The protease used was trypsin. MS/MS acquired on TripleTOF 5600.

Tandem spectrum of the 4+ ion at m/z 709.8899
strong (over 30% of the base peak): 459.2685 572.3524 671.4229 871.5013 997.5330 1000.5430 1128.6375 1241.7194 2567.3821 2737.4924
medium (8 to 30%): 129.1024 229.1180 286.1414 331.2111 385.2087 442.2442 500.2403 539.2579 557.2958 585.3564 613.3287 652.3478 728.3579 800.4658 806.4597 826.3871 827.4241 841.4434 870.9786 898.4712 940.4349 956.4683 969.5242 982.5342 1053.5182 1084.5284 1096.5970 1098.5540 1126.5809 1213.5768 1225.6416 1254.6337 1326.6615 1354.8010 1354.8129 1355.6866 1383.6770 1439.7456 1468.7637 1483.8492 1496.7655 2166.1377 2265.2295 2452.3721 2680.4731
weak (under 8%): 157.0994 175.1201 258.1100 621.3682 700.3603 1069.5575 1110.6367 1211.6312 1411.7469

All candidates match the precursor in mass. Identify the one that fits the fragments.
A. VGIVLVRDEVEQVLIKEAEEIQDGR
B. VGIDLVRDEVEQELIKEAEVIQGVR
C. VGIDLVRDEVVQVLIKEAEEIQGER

B. Per candidate, the matched b and y ions number 5 for A, 27 for B and 10 for C.

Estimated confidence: very high
Assignments:
* 1000.5430 = y9
* 1128.6375 = y10
* 871.5013 = y8
* 2737.4924 = y24
* 459.2685 = y4
* 2567.3821 = y22
* 997.5330 = b9
* 572.3524 = y5
* 1241.7194 = y11
* 671.4229 = y6
* 800.4658 = y7
* 2680.4731 = y23
* 129.1024 = a2
* 331.2111 = y3
* 1483.8492 = y13
* 1096.5970 = b10
* 2166.1377 = b19
* 1225.6416 = b11
* 870.9786 = y15(2+)
* 806.4597 = y14(2+)
* 982.5342 = y9-H2O
* 442.2442 = y4-NH3
* 286.1414 = internal GID
* 613.3287 = b11(2+)
* 1354.8010 = y12
* 500.2403 = internal EQEL
* 2452.3721 = y21
* 229.1180 = internal ID
* 2265.2295 = b20
* 385.2087 = b4
* 1110.6367 = y10-H2O
* 175.1201 = y1
* 157.0994 = b2
* 258.1100 = internal EQ
* 621.3682 = y11(2+)